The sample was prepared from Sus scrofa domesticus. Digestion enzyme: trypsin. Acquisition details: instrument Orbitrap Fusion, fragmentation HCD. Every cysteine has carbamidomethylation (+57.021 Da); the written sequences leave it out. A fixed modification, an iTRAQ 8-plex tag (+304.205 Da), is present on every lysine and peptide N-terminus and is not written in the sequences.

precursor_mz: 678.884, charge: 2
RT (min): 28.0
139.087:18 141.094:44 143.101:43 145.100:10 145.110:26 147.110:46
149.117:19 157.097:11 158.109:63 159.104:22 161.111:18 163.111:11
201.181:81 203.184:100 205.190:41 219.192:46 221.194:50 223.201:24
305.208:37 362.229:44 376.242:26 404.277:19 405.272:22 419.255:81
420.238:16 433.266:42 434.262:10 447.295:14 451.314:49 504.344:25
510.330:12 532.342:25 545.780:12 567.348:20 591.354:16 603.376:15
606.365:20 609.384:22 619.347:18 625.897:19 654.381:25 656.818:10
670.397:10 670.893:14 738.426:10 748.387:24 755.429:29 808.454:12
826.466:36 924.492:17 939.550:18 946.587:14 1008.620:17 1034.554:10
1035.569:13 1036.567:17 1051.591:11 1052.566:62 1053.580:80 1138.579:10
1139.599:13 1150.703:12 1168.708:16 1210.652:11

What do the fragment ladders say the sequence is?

Precursor m/z 678.884, charge 2+, neutral mass 1355.753 Da.

y series, C-terminal end first, starting from the mass of water plus a proton (19.018):
y1 451.314: +432.296 = K(+304.21)
y3 609.384: +158.070 = perhaps A + S, or G + T (order unknown)
y4 738.426: +129.042 = E
y5 924.492: +186.066 = W
Step from the last y ion to MH+: 432.27 = perhaps Q, or A + G, after taking off the terminal +304.21 (order unknown)

b ladder from the N-terminus, baseline proton = 1.007:
b1 362.229: +361.222 = G with the terminal +304.21
b2 433.266: +71.037 = A
b3 619.347: +186.081 = W
b4 748.387: +129.040 = E
Gap between the last b ion and the whole peptide (MH+, less water): 590.36 = a stretch of undetermined residues

These singly charged ions give only part of the sequence: GAWE<158.070>K.

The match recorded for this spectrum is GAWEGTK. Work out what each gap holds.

Gap 158.070 -> GT (158.069)
Total: 1355.766 Da calculated, 1355.753 Da from the precursor.

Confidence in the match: very strong, 98%
Assignments: intact tag at 305.208 | b1 at 362.229 | a2 at 405.272 | b2 at 433.266 | y1 at 451.314 | a3 at 591.354 | y3 at 609.384 | b3 at 619.347 | y4 at 738.426 | b4 at 748.387 | y5 at 924.492